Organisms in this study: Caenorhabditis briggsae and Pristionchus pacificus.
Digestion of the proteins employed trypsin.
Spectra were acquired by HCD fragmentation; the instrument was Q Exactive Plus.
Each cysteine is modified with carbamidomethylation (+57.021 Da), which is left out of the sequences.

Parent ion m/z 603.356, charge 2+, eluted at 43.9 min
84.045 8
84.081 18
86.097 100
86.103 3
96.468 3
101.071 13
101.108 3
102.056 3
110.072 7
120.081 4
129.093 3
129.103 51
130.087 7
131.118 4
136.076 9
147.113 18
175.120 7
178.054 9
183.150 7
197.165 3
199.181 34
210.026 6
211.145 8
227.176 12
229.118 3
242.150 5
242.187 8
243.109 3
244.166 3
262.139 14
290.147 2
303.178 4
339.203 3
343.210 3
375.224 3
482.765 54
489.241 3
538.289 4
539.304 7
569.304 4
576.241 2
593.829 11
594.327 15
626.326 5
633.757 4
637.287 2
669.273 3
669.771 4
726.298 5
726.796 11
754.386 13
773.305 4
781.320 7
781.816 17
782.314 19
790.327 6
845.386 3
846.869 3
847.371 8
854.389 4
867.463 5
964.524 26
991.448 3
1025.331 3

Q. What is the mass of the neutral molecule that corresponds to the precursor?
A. M = (m/z − 1.00728) × 2 = 1204.697 Da.

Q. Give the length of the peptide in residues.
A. 12 residues long.

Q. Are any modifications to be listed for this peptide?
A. No, nothing to report.

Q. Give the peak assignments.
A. y(1) 175.120, y(3) 343.210, y(5) 569.304, y(6) 626.326, y(8) 754.386, y(9) 867.463, y(10) 964.524, y(10)++ 482.765, y(11)++ 539.304, b(2) 242.187, a(1) 101.108, internal-LGA 242.150, internal-PLGA 339.203, E-H2O immonium 84.045, K-NH3 immonium 84.081, L/I immonium 86.097, E immonium 102.056

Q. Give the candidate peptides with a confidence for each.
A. KLPLGAGPEPAR (99%)
Likely also present: ILQNADCHSNDYIDK, charge 3, m/z 602.61; its peaks: y(1) 147.113, b(2) 227.176, y(2) 262.139, y(3) 375.224, y(4) 538.289, y(7) 854.389, y(8) 991.448